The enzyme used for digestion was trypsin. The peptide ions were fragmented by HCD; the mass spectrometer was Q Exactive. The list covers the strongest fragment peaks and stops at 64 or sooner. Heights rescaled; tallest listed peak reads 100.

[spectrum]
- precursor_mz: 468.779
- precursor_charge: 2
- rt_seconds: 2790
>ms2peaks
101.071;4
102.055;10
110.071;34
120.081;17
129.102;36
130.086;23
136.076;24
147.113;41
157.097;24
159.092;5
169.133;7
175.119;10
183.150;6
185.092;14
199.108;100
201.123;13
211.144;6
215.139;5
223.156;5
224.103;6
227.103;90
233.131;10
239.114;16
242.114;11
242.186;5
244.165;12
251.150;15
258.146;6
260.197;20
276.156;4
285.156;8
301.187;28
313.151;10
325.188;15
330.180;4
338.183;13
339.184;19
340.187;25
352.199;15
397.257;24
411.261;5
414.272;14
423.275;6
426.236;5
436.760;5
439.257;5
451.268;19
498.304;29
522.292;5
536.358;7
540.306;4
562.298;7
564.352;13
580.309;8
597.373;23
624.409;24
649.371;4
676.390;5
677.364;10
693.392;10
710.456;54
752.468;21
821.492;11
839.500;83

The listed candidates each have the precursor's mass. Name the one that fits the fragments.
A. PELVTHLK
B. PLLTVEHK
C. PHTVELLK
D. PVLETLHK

A, peptide PELVTHLK. Looking at matched b and y ions, we get 13 for A, 3 for B, 5 for C and 6 for D.

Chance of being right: 99%
Explained peaks:
imm(E)	102.06
imm(H)	110.07
y1-H2O	129.10
y1-NH3	130.09
y1	147.11
a2	199.11
internal VT	201.12
internal HL-CO	223.16
b2	227.10
internal TH	239.11
y2-H2O	242.19
internal HL	251.15
y2	260.20
b6-H2O 2+	330.18
internal VTH	338.18
b6 2+	339.18
b3	340.19
internal THL	352.20
y3	397.26
a4	411.26
b4	439.26
internal LVTH	451.27
y4	498.30
b5-H2O	522.29
b5	540.31
y5	597.37
a6	649.37
b6	677.36
y6	710.46
y7-H2O	821.49
y7	839.50